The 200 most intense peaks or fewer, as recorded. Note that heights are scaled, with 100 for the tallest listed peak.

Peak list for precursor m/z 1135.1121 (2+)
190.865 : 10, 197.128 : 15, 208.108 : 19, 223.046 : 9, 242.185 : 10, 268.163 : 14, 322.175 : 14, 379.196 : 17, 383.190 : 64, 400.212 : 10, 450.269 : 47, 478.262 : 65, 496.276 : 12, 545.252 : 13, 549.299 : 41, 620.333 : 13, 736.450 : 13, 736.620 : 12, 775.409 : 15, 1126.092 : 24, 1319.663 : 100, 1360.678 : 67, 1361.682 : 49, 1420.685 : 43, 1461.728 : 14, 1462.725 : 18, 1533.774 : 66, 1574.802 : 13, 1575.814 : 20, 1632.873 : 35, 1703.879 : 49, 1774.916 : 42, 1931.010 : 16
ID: QPLGVAAVITPWNFPSAMITR
Est. probability: 90%
Other possibilities: n/a
Precursor error: +0.3 ppm; Bond coverage: 7 of 20; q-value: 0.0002; Taxon: Felis catus; Observed mass: 2268.210 Da
Annotation: b2-H2O 208.108 | int. PLG 268.163 | b3-NH3 322.175 | b4-NH3 379.196 | b5-NH3 478.262 | b6-NH3 549.299 | b7-NH3 620.333 | y7 775.409 | precursor-H2O 2+ 1126.092 | y11 1319.663 | y12 1420.685 | y13 1533.774 | y15 1703.879 | y16 1774.916 | y18 1931.010

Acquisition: Species of origin: Felis catus. The sample: material: brain tissue; health: healthy. The proteins had been digested by trypsin. For these measurements the instrument was Q Exactive HF and fragmentation was done by HCD.